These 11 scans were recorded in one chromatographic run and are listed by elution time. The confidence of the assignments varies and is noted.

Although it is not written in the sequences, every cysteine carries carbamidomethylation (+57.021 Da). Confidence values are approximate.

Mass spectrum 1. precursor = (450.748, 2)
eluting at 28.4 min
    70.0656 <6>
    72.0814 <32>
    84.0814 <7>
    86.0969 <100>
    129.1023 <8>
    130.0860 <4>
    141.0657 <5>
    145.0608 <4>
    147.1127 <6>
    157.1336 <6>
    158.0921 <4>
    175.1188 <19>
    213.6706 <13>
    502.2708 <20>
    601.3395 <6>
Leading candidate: ADLVANAAR
Assignment confidence: 0.80
Fragment assignments:
imm. L/I 86.0969
imm. V 72.0814
y5 502.2708
y1 175.1188
y6 601.3395
y1-NH3 158.0921

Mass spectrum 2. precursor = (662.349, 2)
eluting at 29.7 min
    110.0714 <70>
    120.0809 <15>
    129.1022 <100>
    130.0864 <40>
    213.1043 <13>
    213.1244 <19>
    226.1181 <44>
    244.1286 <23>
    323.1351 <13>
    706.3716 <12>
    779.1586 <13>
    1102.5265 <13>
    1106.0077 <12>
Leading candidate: KELFAEGISSSR
Assignment confidence: 0.55
Fragment assignments:
imm. F 120.0809

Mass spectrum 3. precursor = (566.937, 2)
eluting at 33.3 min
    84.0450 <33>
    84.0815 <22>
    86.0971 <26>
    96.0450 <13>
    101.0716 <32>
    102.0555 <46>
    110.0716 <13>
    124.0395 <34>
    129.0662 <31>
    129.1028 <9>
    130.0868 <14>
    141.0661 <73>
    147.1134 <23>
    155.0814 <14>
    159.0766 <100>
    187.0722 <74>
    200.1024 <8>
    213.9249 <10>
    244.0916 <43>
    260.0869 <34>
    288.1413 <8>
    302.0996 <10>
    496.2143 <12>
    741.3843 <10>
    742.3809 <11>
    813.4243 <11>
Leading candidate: unidentified

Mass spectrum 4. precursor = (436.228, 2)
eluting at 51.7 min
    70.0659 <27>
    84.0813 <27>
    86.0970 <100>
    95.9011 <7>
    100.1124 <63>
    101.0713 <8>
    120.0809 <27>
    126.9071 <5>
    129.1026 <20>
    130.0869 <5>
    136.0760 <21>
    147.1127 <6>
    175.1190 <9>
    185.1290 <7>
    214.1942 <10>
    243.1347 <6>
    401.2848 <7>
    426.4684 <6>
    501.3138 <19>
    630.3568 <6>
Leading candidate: unidentified

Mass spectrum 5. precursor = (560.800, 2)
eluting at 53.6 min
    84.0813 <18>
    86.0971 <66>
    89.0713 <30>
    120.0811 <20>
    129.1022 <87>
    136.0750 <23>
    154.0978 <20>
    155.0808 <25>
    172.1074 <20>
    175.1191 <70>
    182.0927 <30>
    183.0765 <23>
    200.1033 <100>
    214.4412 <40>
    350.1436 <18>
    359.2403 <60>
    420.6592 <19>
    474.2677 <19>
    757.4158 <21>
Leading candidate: no peptide assigned

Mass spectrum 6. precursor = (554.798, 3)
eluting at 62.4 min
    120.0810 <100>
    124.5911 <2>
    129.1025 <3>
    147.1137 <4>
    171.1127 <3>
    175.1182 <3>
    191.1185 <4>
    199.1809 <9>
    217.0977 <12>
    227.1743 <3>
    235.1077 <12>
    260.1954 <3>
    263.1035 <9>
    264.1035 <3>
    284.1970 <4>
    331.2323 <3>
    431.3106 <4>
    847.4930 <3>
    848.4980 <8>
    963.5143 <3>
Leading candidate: none found

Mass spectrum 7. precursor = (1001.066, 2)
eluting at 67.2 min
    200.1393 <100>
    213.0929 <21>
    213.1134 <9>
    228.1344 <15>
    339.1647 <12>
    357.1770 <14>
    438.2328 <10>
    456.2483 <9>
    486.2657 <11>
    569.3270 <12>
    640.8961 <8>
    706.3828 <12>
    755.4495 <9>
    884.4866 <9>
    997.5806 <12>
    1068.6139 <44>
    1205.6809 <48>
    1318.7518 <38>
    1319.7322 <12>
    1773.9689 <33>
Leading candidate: NIPTGTVIHAIELRPGGGAK
Assignment confidence: 0.90
Calculated monoisotopic mass: 2000.1167 Da
Fragment assignments:
a2 200.1393
y12 1205.6809
y11 1068.6139
y13 1318.7518
y18 1773.9689
b2 228.1344
internal-PTGT 357.1770
internal-PTGTVI 569.3270
y10 997.5806
y6 486.2657
y9 884.4866
y8 755.4495

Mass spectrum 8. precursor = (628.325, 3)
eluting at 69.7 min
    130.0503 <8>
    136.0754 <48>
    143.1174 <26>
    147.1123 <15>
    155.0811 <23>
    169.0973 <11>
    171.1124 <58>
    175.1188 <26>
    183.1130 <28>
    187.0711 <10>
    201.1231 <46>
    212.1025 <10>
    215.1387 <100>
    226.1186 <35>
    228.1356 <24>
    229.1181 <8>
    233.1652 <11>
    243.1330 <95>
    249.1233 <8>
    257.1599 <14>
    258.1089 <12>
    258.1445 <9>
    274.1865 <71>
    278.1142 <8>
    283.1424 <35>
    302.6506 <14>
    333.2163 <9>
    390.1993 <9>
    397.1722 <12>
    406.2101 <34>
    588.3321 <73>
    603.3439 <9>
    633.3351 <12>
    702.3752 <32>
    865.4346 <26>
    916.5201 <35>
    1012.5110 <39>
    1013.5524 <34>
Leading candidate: not identified

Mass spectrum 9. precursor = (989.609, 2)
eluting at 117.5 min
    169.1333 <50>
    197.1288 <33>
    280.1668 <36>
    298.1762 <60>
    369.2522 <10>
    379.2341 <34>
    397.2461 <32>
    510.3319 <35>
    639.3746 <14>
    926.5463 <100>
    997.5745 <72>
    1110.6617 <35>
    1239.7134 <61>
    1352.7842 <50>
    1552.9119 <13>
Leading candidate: unidentified

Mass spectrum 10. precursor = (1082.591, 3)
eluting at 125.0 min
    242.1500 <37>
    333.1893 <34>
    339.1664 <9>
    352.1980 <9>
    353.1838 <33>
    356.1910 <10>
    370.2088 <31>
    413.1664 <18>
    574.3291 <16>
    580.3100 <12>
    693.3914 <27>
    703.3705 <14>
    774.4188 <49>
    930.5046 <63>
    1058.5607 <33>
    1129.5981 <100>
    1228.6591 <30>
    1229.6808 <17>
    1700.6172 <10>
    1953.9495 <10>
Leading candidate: QIQLNILEVKNPEADAQLVAQGVAEQLSAR
Assignment confidence: 0.90
Calculated monoisotopic mass: 3244.7416 Da
Fragment assignments:
y11 1129.5981
y9 930.5046
y7 774.4188
b2 242.1500
y3 333.1893
b3-NH3 353.1838
y10 1058.5607
b3 370.2088
y12 1228.6591
b6-NH3 693.3914
internal-PEAD 413.1664
y5 574.3291
y6 703.3705
b5-NH3 580.3100
internal-QLN 356.1910
b3-H2O 352.1980

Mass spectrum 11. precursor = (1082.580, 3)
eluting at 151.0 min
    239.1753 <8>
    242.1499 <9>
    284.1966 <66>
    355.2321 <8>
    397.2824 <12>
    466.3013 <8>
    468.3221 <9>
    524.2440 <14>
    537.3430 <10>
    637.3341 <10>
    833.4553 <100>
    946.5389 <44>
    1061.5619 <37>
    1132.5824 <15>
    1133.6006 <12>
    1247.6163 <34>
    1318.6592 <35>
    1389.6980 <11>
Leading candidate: not identified

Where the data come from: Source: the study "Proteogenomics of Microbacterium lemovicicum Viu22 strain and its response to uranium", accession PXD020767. Derived from Microbacterium sp. LEw-1055. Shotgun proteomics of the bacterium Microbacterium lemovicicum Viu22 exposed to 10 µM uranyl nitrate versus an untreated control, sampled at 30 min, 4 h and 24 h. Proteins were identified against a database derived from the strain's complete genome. Experimental condition: strain: Viu22. Protein digestion was performed with trypsin. Measurements were performed with Q Exactive HF as the instrument.